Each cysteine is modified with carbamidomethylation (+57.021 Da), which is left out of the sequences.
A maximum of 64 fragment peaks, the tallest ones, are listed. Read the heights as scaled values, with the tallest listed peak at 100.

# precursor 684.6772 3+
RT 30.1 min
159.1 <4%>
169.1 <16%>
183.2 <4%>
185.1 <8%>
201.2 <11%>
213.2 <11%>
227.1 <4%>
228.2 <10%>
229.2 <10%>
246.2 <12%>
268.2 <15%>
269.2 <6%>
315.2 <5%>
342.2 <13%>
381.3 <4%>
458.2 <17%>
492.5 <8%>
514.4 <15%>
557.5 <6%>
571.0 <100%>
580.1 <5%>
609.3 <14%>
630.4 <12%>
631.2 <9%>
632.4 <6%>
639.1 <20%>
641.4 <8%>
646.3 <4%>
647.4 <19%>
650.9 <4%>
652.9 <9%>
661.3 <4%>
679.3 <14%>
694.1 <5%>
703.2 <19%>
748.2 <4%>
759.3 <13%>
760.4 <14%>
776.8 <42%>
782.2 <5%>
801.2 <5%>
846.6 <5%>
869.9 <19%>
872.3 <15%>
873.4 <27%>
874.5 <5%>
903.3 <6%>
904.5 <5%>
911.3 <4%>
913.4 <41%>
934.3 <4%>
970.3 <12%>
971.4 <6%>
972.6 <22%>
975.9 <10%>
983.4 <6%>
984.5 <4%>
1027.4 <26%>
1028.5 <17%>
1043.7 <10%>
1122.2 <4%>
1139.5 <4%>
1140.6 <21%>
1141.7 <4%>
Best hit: LNSWFQHRPPGAPPERY (confidence 0.99)
Formula: C95H134N28O24
Monoisotopic mass: 2051.0126 Da
Matched intensity: 29%
Cleavage: one end was not made by the enzyme
Order taken from the database: P9-A12, P13-Y17
Ions assigned: 776.8 is y13²⁺; 913.4 is b7; 639.1 is y11²⁺; 703.2 is y12²⁺; 869.9 is y14²⁺; 609.3 is y15³⁺; 759.3 is b6-NH3; 970.3 is y16²⁺; 228.2 is b2; 492.5 is y9²⁺; 983.4 is y9; 315.2 is b3; 580.1 is y14³⁺; 661.3 is y5; 984.5 is y9 M+1; 159.1 is Imm-W; 1139.5 is y10

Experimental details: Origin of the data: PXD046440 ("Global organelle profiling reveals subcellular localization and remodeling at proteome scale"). Species in the dataset: Homo sapiens and Human coronavirus OC43. The study maps the subcellular location of human proteins by immuno-capture of organelles and subcellular structures from HEK293 cells carrying CRISPR-introduced endogenous tags, followed by mass spectrometry. It also profiles how protein localization changes after infection with coronavirus OC43. A centrifugation-based nuclear/organelle/cytosol fractionation complements the immunoprecipitations. Sample details: strain: HEK293; material: cells. Proteins were digested with trypsin. Fragmentation was carried out by HCD, with Orbitrap Fusion Lumos as the instrument. Fragment tolerance: 0.5 m/z.